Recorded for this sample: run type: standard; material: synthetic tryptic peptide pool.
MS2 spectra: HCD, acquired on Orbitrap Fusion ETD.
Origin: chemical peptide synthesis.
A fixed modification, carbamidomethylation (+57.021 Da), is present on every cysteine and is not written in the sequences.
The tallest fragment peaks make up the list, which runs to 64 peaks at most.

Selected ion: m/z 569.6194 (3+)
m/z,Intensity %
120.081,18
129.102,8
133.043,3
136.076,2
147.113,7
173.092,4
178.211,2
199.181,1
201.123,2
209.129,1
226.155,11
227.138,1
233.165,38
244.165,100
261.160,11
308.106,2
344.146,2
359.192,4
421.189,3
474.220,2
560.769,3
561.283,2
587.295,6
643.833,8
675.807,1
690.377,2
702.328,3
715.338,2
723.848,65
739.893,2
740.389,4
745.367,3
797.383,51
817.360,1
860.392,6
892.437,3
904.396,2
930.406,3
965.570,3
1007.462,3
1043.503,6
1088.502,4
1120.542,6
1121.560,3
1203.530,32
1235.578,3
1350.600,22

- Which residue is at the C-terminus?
  Lysine [K].

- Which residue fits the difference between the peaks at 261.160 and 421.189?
  The spacing comes out at 160.029. That corresponds to cysteine (C) with carbamidomethylation, residue mass 160.031.

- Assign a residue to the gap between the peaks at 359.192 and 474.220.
  The peaks are 115.028 apart, matching aspartate (D) with residue mass 115.027.

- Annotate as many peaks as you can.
  y2 (244.17), y12 2+ (723.85), y13 2+ (797.38), a2 (233.17), immonium F (120.08), b2 (261.16), y2-H2O (226.16), y11 2+ (643.83), y1-H2O (129.10), y1 (147.11), b9 (1120.54), y3 (359.19), b3 (421.19), y6 (702.33), immonium C(cam) (133.04), b9 2+ (560.77), b9 isotope (1121.56), b5 (690.38), IS internal (201.12), y4 (474.22), FC internal (308.11), y8 (904.40), y12-NH3 2+ (715.34), DDI internal (344.15), y7 (817.36), y2-NH3 (227.14)

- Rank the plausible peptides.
  IFCIRISDDIDDPK, 99%

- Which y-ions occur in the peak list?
  y1, y2, y3, y4, y6, y7, y8, y11, y12 and y13.